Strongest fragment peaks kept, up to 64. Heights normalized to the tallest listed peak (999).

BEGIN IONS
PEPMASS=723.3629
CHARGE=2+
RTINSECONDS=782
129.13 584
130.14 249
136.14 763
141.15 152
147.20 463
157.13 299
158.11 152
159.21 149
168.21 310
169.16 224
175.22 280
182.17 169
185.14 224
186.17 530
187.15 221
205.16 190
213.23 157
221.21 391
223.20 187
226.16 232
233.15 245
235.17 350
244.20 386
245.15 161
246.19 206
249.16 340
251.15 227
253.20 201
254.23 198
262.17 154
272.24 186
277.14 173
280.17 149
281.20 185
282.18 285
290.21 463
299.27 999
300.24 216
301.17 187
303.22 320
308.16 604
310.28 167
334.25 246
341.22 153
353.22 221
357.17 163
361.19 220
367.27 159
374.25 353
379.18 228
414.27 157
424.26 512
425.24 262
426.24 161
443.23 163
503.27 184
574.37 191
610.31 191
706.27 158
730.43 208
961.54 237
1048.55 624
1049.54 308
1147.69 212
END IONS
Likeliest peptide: QGLVSGNTDAEAGVK (confidence 99%)
PTMs: none | Elemental formula: C59H100N18O24 | Cleavages seen: 10 of 14 | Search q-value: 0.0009 | Neutral mass: 1444.711 Da | Stretches of unproven order: Q1-G2, G6-D9
Peak assignments:
129.13  y1-H2O
147.20  y1
168.21  b2-H2O
186.17  b2
246.19  y2
281.20  b3-H2O
282.18  b3-NH3
299.27  b3
303.22  y3
374.25  y4
503.27  y5
574.37  y6
961.54  y10
1048.55  y11
1049.54  y11 iso1
1147.69  y12

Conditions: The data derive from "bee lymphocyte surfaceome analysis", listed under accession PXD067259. Sample from Apis mellifera. Conditions of this sample: material: hemocytes; extract: cell-surface tryptic shaving peptides. Proteins were proteolysed with trypsin. Precursors were fragmented using HCD; instrument: Orbitrap Exploris 240. Low-resolution MS/MS; allow 0.5 m/z on fragment masses.